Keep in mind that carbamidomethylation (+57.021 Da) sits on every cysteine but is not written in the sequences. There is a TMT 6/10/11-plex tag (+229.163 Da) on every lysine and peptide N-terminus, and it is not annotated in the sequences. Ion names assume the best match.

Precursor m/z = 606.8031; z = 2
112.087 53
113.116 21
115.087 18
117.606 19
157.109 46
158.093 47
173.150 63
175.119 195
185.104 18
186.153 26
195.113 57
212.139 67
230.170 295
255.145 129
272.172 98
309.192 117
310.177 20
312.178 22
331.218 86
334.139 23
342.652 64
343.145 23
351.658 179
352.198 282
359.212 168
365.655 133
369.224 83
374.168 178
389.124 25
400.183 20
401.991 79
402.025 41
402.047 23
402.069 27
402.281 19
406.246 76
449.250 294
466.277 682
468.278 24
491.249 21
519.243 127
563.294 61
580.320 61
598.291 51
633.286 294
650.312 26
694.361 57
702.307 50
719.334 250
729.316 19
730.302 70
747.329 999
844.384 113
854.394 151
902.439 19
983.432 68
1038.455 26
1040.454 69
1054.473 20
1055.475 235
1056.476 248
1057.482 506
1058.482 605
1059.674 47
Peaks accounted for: imm. R-NH3 112.087 | y1-H2O 157.109 | y1-NH3 158.093 | y1 175.119 | internal PP 195.113 | whole tag 230.170 | y2-NH3 255.145 | y2 272.172 | a1 331.218 | y3-NH3 352.198 | b1 359.212 | y3 369.224 | internal CNN 389.124 | y4-NH3 449.250 | y4 466.277 | a2 491.249 | b2 519.243 | y5-NH3 563.294 | y5 580.320 | parent-NH3++ 598.291 | b3 633.286 | y6 694.361 | a4 719.334 | b4-H2O 729.316 | b4-NH3 730.302 | b4 747.329 | b5 844.384 | y7 854.394
Assignment: ECNNPPPR
P(correct): 0.99
Runners-up: n/a
PTMs: only the fixed ones
Molecular formula: C47[13C]4H82N15[15N]O16S
Monoisotopic mass: 1211.5920 Da
Precursor mass error: -0.3 ppm
Intensity explained: 60%
Backbone bonds with an ion: 7 of 7
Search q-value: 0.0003
Measured neutral mass: 1211.592 Da

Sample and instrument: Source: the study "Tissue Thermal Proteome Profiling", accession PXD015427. In terms of species, the sample is from Rattus norvegicus. Proteins were digested with trypsin. Instrument: Q Exactive, HCD.